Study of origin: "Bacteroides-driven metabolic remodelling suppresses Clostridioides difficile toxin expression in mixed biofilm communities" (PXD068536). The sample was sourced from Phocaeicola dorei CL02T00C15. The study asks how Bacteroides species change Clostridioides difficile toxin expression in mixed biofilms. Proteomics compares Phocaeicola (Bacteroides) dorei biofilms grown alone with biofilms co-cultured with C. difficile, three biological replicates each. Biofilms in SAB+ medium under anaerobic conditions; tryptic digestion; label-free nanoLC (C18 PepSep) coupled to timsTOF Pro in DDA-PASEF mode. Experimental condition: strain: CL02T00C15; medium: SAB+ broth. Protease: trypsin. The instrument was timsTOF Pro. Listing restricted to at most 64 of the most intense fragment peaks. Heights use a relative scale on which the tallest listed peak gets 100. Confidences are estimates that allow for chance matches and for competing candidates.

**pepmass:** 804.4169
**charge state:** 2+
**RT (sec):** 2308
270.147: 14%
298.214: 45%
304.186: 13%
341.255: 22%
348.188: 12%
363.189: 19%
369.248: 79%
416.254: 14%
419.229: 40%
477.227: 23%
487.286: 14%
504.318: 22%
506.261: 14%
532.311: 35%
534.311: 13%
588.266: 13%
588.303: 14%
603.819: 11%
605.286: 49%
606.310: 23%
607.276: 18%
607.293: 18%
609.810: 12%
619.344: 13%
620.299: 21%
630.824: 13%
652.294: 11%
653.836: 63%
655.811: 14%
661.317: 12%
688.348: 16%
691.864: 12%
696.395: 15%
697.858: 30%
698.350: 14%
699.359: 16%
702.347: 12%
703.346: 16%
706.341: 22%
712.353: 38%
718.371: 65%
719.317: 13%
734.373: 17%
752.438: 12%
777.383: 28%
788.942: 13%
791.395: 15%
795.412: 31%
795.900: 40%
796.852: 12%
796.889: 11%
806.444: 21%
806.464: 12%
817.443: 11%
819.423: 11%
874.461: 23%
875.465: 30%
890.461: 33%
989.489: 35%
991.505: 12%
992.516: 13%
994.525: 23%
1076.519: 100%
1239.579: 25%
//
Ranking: {"LAIAYSDGVIQNSEK": 0.99}
Monoisotopic mass: 1606.8203 Da
Cleavages seen: 11 of 14
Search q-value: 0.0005
Observed mass: 1606.819 Da
Labelled peaks:
1076.519 y10
369.248 b4
718.371 y6
605.286 y5
298.214 b3
419.229 internal AIAY
795.900 prec-NH3^2
712.353 y13^2
532.311 b5
989.489 y9
890.461 b9
795.412 prec-H2O^2
1239.579 y11
477.227 y4
874.461 y8
504.318 a5
341.255 a4
620.299 y11^2
363.189 y3
734.373 b7
703.346 y13-H2O^2
791.395 b8
655.811 y12^2
588.266 y5-NH3
619.344 b6
348.188 internal IAY
817.443 y7